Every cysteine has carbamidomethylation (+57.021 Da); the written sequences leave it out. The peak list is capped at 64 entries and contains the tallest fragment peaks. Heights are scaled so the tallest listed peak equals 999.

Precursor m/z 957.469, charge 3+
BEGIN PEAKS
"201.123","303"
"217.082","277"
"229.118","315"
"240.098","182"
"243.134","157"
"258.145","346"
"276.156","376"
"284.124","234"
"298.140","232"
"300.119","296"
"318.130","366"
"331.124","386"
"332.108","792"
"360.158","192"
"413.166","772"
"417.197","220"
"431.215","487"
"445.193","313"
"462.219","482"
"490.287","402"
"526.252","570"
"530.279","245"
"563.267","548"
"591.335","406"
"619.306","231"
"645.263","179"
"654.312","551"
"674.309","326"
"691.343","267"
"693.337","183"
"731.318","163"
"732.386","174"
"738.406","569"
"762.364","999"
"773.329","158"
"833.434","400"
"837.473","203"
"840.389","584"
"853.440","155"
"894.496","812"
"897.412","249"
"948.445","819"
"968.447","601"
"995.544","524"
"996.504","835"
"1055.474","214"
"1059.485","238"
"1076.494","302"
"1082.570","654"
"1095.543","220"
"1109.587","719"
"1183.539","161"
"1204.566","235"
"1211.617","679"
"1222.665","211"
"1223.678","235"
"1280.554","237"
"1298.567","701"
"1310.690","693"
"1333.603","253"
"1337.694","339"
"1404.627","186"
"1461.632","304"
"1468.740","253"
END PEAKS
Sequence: DPAEIQWGASGADYVVESTGVFTTIEK
Confidence: confident
Mods: none
Theoretical neutral mass: 2869.3658 Da
Explained intensity: 54%
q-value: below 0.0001
Measured neutral mass: 2869.385 Da
Order not shown by the fragments: D1-A3, G11-A12, T24-I25, E26-K27
Peak identities:
BEGIN PEAKS
"201.123","303" [int(VE-28)]
"217.082","277" [int(ES)]
"229.118","315" [int(VE)]
"240.098","182" [?]
"243.134","157" [int(EI)]
"258.145","346" [y2-18]
"276.156","376" [y2]
"284.124","234" [b3]
"298.140","232" [int(PAE)]
"300.119","296" [int(EST-18)]
"318.130","366" [int(EST)]
"331.124","386" [int(SGAD)]
"332.108","792" [?]
"360.158","192" [?]
"413.166","772" [b4]
"417.197","220" [int(VEST)]
"431.215","487" [?]
"445.193","313" [?]
"462.219","482" [?]
"490.287","402" [y4]
"526.252","570" [b5]
"530.279","245" [?]
"563.267","548" [?]
"591.335","406" [y5]
"619.306","231" [?]
"645.263","179" [?]
"654.312","551" [b6]
"674.309","326" [?]
"691.343","267" [?]
"693.337","183" [?]
"731.318","163" [?]
"732.386","174" [?]
"738.406","569" [y6]
"762.364","999" [?]
"773.329","158" [?]
"833.434","400" [?]
"837.473","203" [y7]
"840.389","584" [b7]
"853.440","155" [?]
"894.496","812" [y8]
"897.412","249" [b8]
"948.445","819" [?]
"968.447","601" [b9]
"995.544","524" [y9]
"996.504","835" [?]
"1055.474","214" [b10]
"1059.485","238" [?]
"1076.494","302" [?]
"1082.570","654" [y10]
"1095.543","220" [?]
"1109.587","719" [?]
"1183.539","161" [b12]
"1204.566","235" [?]
"1211.617","679" [y11]
"1222.665","211" [?]
"1223.678","235" [?]
"1280.554","237" [b13-18]
"1298.567","701" [b13]
"1310.690","693" [y12]
"1333.603","253" [?]
"1337.694","339" [?]
"1404.627","186" [?]
"1461.632","304" [b14]
"1468.740","253" [?]
END PEAKS

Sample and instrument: Protein digestion was performed with trypsin. Spectra were acquired by HCD fragmentation.